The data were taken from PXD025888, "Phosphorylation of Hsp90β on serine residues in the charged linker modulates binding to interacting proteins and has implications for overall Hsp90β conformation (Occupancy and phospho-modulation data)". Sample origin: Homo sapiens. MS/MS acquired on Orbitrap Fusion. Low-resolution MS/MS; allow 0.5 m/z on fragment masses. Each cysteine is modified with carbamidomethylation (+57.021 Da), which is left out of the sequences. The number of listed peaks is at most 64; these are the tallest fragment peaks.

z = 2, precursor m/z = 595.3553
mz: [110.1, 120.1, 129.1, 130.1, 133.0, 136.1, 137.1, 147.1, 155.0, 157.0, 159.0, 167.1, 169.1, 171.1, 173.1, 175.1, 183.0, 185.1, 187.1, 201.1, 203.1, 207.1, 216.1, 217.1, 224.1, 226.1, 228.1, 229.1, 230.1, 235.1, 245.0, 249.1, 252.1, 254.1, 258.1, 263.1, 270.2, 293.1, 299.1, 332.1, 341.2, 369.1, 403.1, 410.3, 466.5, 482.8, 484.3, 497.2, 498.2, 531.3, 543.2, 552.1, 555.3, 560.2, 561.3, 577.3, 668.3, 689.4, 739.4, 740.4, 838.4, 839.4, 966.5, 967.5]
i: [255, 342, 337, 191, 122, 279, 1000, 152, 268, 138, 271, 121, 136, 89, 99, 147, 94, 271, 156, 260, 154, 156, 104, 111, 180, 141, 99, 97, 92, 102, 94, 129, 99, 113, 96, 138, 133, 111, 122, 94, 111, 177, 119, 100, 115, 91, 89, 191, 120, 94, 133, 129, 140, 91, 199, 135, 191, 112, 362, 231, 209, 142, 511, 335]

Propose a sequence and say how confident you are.
SK(+8)GAVAIADAIR(+10) (prob. 99%)

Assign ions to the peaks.
- y1-H2O, 167.1
- y1, 185.1
- b2-NH3, 207.1
- b2, 224.1
- b3-H2O, 263.1
- y3, 369.1
- y4, 484.3
- y5, 555.3
- y6, 668.3
- y7, 739.4
- y8, 838.4
- y8 isotope, 839.4
- y10, 966.5
- y10 isotope, 967.5

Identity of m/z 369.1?
m/z 369.1 = y3; the last 3 residues (AIR), charge 1+.